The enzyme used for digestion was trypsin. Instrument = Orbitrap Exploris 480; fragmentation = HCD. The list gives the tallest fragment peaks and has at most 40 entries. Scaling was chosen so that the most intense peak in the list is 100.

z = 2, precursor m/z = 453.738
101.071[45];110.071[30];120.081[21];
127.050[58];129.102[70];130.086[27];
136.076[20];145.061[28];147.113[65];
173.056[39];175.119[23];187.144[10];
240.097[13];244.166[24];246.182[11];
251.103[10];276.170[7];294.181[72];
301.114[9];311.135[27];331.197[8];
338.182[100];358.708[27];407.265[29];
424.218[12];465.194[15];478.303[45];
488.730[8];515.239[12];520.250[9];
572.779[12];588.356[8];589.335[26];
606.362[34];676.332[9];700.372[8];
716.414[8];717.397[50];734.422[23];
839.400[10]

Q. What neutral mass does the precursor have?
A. The value is 905.461 Da, the product of (m/z − 1.00728) and 2.

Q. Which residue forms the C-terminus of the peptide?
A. Lysine (K)

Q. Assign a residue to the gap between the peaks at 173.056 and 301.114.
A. The gap comes to 128.058. The residue that fits is glutamine (Q), residue mass 128.059.

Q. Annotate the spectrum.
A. 147.113 y1 +K, 294.181 y2 +F, 407.265 y3 +L, 478.303 y4 +A, 606.362 y5 +Q, 734.422 y6 +Q, 173.056 b2 +GD, 301.114 b3 +Q, 129.102 y1-H2O, 130.086 y1-NH3, 276.170 y2-H2O, 589.335 y5-NH3, 717.397 y6-NH3, 145.061 a2, 101.071 immonium Q, 120.081 immonium F

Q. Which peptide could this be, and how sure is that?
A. GDQQALFK (0.99)

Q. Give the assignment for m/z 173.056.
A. m/z 173.056 = b2; the first 2 residues (GD), charge 1+.

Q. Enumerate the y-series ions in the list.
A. y1, y2, y3, y4, y5 and y6.

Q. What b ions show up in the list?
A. b2 and b3.